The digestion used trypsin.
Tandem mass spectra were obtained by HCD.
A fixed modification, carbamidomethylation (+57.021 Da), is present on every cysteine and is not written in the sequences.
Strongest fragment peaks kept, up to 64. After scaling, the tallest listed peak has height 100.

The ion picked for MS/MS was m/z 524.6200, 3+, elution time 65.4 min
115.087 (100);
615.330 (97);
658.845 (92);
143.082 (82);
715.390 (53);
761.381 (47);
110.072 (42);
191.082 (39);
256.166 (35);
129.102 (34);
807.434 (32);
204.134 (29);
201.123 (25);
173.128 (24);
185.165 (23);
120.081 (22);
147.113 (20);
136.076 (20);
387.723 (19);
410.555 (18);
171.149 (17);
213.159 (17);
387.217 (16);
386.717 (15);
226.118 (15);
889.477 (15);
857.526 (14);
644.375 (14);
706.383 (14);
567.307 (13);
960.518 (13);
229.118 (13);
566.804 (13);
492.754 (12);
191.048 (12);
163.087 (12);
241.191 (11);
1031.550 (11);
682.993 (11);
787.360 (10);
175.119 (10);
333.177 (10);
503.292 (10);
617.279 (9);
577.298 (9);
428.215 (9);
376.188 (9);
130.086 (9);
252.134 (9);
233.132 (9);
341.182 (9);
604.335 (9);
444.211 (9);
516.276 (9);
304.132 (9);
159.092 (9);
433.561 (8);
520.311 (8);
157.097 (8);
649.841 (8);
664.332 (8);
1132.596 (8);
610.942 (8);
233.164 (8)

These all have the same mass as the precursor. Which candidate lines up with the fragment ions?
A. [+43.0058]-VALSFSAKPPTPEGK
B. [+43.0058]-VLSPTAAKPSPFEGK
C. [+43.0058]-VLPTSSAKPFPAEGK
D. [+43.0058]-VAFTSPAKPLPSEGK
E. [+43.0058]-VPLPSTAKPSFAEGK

[+43.0058]-VLSPTAAKPSPFEGK, labeled B. Number of matched b and y ions: 5 for A, 17 for B, 9 for C, 5 for D and 5 for E.

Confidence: 99%
Annotation:
* 147.11 = y1
* 204.13 = y2
* 333.18 = y3
* 577.30 = y5
* 664.33 = y6
* 761.38 = y7
* 889.48 = y8
* 960.52 = y9
* 1031.55 = y10
* 516.28 = y10^2
* 1132.60 = y11
* 566.80 = y11^2
* 615.33 = y12^2
* 410.56 = y12^3
* 658.85 = y13^2
* 715.39 = y14^2
* 143.08 = b1
* 256.17 = b2
* 129.10 = y1-18
* 130.09 = y1-17
* 649.84 = y13-18^2
* 706.38 = y14-18^2
* 115.09 = a1
* 173.13 = int(LS-28)
* 201.12 = int(LS)
* 341.18 = int(PTAA)
* 120.08 = imm(F)
* 567.31 = y11^2 13C